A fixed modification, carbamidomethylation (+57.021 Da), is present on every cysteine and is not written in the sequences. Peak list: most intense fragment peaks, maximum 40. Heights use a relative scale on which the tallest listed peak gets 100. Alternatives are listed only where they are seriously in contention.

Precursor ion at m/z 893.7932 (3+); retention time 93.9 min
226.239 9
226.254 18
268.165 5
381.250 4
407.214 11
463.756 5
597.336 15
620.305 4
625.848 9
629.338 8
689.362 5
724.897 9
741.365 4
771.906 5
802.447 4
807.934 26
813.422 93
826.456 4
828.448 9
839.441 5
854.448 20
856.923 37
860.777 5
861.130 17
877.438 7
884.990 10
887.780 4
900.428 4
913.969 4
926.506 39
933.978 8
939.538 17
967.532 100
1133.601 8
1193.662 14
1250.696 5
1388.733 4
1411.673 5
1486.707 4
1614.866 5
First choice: RPSANGTGILPS[Phospho]PTGPGILPSPAQGTR
Certainty: 0.45
Alternatives: RPSANGTGLLPS[Phospho]PTGPGILPSPAQGTR 0.45
Mass alone cannot separate the I and L versions.
Neutral mass: 2678.358 Da
Peak labels, taking the likeliest candidate: 268.17 [int. PGI]; 381.25 [int. GILP]; 407.21 [y8 2+]; 463.76 [y9 2+]; 597.34 [y12 2+]; 625.85 [y13 2+]; 629.34 [y6]; 724.90 [y15 2+]; 741.37 [b8]; 771.91 [b17-H3PO4 2+]; 807.93 [y17-H3PO4 2+]; 813.42 [y8]; 826.46 [a9]; 828.45 [b18-H3PO4 2+]; 854.45 [b9]; 856.92 [y17 2+]; 861.13 [prec-H3PO4 3+]; 877.44 [b18 2+]; 884.99 [b19-H3PO4 2+]; 926.51 [y9]; 933.98 [b19 2+]; 939.54 [a10]; 967.53 [b10]; 1133.60 [b12-H3PO4]; 1193.66 [y12]; 1250.70 [y13]; 1388.73 [b15-H3PO4]; 1411.67 [b14-H2O]; 1486.71 [b15]; 1614.87 [y17-H3PO4]

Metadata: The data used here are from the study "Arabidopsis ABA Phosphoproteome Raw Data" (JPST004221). The sample was obtained from Arabidopsis thaliana. Experimental condition: strain: Col-0; genotype: wild type; material: shoot; treatment: abscisic acid (ABA); dose: 50 µM; time: 90 min; extract: phosphopeptide enrichment (HAMMOC). The proteins underwent trypsin digestion. Fragmentation was carried out by HCD, with Q Exactive as the instrument.